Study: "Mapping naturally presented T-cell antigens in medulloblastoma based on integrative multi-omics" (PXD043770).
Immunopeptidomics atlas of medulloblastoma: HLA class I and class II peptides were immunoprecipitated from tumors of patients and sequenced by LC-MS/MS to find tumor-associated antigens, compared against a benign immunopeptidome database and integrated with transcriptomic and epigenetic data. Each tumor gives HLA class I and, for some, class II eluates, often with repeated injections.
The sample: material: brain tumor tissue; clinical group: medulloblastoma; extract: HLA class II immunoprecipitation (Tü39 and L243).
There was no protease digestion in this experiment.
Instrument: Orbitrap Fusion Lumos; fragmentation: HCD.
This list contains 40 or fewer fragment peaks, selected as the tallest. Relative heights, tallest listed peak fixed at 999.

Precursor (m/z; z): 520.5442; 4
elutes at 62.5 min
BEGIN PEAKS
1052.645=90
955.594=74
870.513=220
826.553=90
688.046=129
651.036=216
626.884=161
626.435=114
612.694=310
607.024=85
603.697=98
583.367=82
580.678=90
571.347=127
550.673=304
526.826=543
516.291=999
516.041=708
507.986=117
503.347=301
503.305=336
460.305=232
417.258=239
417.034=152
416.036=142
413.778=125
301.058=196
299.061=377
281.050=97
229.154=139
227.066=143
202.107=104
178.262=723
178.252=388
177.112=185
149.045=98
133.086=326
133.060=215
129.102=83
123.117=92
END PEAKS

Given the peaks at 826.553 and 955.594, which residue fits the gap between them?
Here the gap is 129.041, a match for glutamate (E) with its residue mass of 129.043.

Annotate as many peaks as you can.
229.15 y2
626.44 y5
826.55 y7
413.78 y7^2
955.59 y8
1052.65 y9
526.83 y9^2
583.37 y10^2
626.88 y11^2
507.99 y13^3
550.67 y14^3
612.69 y16^3
651.04 y17^3
227.07 b2-17
516.04 prec-18^4
516.29 prec-17^4

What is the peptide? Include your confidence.
QDGEQRISLPESLKRIPI [very strong]